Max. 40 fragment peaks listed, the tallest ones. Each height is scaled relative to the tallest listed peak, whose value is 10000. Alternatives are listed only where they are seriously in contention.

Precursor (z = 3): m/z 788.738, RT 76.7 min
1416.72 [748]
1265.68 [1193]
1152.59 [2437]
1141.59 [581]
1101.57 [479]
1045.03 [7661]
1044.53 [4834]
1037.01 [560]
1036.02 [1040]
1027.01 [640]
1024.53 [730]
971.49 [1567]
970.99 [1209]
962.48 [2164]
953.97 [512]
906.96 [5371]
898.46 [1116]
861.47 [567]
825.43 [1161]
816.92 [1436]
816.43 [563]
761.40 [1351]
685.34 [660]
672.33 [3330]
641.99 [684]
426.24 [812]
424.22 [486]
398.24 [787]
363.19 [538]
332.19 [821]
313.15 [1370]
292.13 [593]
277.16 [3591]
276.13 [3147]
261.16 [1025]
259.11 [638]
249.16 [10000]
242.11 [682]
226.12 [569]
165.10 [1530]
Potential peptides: {"YIFQYQSDVIH[Carbamidomethyl]KIPNEANK": "very low", "YIFQYQSDVIHK[Carbamidomethyl]IPNEANK": "very low"}
The peaks do not settle the modification site.
Measured neutral mass: 2363.192 Da
Fragment ions (top candidate): 249.16 is a2; 261.16 is y2; 276.13 is internal-FQ; 277.16 is b2; 292.13 is internal-QY; 332.19 is y3; 424.22 is b3; 672.33 is y6; 761.40 is y13 2+; 816.43 is y14-H2O 2+; 816.92 is y14-NH3 2+; 825.43 is y14 2+; 898.46 is y15-NH3 2+; 906.96 is y15 2+; 962.48 is y16-NH3 2+; 970.99 is y16 2+; 971.49 is y16 2+ isotope; 1036.02 is y17-NH3 2+; 1044.53 is y17 2+; 1045.03 is y17 2+ isotope

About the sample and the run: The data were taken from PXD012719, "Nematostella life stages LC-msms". The sample comes from Nematostella vectensis. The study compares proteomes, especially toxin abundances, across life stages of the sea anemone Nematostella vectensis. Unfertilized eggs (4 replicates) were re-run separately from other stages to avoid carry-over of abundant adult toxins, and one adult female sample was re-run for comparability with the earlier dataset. The digestion used trypsin. Spectra were recorded on Q Exactive using HCD fragmentation.